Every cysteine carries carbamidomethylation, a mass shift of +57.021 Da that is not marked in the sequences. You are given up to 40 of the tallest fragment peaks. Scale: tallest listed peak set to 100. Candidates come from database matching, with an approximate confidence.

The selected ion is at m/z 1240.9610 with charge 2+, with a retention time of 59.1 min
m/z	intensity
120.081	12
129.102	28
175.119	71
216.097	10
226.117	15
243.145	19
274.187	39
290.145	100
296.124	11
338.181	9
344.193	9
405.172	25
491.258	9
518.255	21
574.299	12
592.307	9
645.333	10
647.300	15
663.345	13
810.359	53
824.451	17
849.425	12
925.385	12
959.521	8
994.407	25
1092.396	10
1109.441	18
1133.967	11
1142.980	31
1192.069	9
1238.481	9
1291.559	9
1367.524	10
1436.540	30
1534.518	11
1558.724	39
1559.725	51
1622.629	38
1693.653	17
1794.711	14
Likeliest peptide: KNTFTAWS(ph)EEDS(ph)DYEIDDR (99%)
PTMs: phosphorylation on S8 and phosphorylation on S12
Calculated mass: 2479.9094 Da
Mass error: -0.8 ppm
Share of listed intensity explained: 59%
Bond coverage: 14 of 18
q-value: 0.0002
Protein match: La-related protein 1 (Larp1, Q6ZQ58)
Residues whose order the peaks leave open: K1-N2, S8-D11
Assigned peaks: 120.081 imm F; 175.119 y1+; 216.097 internal NT; 226.117 b2-NH3+; 243.145 b2+; 290.145 y2+; 344.193 b3+; 405.172 y3+; 491.258 b4+; 518.255 y4+; 574.299 b5-H2O+; 592.307 b5+; 645.333 b6-H2O+; 647.300 y5+; 663.345 b6+; 810.359 y6+; 849.425 b7+; 925.385 y7+; 994.407 y8-H3PO4+; 1092.396 y8+; 1109.441 y9-H3PO4+; 1238.481 y10-H3PO4+; 1291.559 b11-H3PO4+; 1367.524 y11-H3PO4+; 1534.518 y12-H3PO4+

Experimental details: The sample analysed here came from Mus musculus. The study tests whether the Src inhibitor peptide TAT-Cx43266-283 acts against lung cancer brain metastasis, using cancer stem cells from the murine LLC lung cancer line in vitro and as intracranial implants in immunocompetent mice. Phosphoproteomics of cells or brain tumour tissue was used to find signalling pathways changed by the peptide. The digest was prepared with trypsin. Data acquired on Q Exactive.